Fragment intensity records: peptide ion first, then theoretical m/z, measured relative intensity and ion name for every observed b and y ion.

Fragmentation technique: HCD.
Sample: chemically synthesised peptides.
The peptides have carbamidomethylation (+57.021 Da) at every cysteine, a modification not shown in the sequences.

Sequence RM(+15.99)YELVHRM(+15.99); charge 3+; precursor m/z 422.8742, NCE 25
<peaks>
166.0532/4% [y1]
230.1103/27% [y3++]
279.6445/17% [y4++]
298.6285/16% [b4++]
304.1438/7% [b2]
322.1544/11% [y2]
336.1865/13% [y5++]
355.1705/3% [b5++]
400.7078/1% [y6++]
404.7047/1% [b6++]
459.2133/100% [y3]
467.2071/25% [b3]
473.2342/3% [b7++]
551.2847/6% [b8++]
558.2817/47% [y4]
596.2497/76% [b4]
671.3657/13% [y5]
709.3338/72% [b5]
800.4083/1% [y6]
808.4022/13% [b6]
</peaks>

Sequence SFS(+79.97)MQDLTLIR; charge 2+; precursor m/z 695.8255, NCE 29
<peaks>
175.1190/35% [y1]
235.1077/28% [b2]
288.2030/24% [y2]
401.2871/27% [y3]
402.1061/11% [b3]
502.3347/43% [y4]
615.4188/29% [y5]
730.4457/100% [y6]
858.5043/91% [y7]
989.5448/29% [y8]
1156.5432/32% [y9]
</peaks>

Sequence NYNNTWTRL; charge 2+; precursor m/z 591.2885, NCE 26
<peaks>
278.1135/38% [b2]
288.2030/11% [y2]
389.2507/20% [y3]
392.1565/7% [b3]
506.1994/4% [b4]
525.7412/11% [b8++]
534.2671/5% [y8++]
575.3300/26% [y4]
607.2471/4% [b5]
676.3777/23% [y5]
790.4206/35% [y6]
904.4636/100% [y7]
</peaks>

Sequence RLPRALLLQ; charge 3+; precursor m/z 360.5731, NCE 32
<peaks>
147.0764/63% [y1]
260.1605/3% [y2]
262.1768/16% [b4++]
270.1924/4% [b2]
297.6954/27% [b5++]
354.2374/87% [b6++]
410.7794/100% [b7++]
467.3214/13% [b8++]
707.4675/10% [b6]
820.5516/12% [b7]
</peaks>

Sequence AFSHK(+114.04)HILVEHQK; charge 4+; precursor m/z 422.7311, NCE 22
<peaks>
147.1128/2% [y1]
206.6188/2% [y3++]
219.1128/8% [b2]
275.1714/1% [y2]
306.1448/1% [b3]
377.2163/4% [y6++]
411.7039/5% [b6++]
415.9069/1% [y9+++]
433.7584/5% [y7++]
461.5932/9% [y10+++]
468.2459/3% [b7++]
471.9177/5% [b11+++]
490.6039/100% [y11+++]
502.2878/3% [y8++]
524.7880/3% [b8++]
539.6267/39% [y12+++]
541.2729/3% [y4]
574.3222/3% [b9++]
623.3568/3% [y9++]
638.8435/3% [b10++]
640.3413/6% [y5]
753.4254/4% [y6]
</peaks>

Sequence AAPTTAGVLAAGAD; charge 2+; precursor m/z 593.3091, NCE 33
<peaks>
134.0448/89% [y1]
143.0815/30% [b2]
205.0819/100% [y2]
240.1343/9% [b3]
262.1034/57% [y3]
333.1405/55% [y4]
341.1819/6% [b4]
404.1776/24% [y5]
513.2667/10% [b6]
517.2617/41% [y6]
669.3566/38% [b8]
782.4407/34% [b9]
853.4778/21% [b10]
981.5364/10% [b12]
</peaks>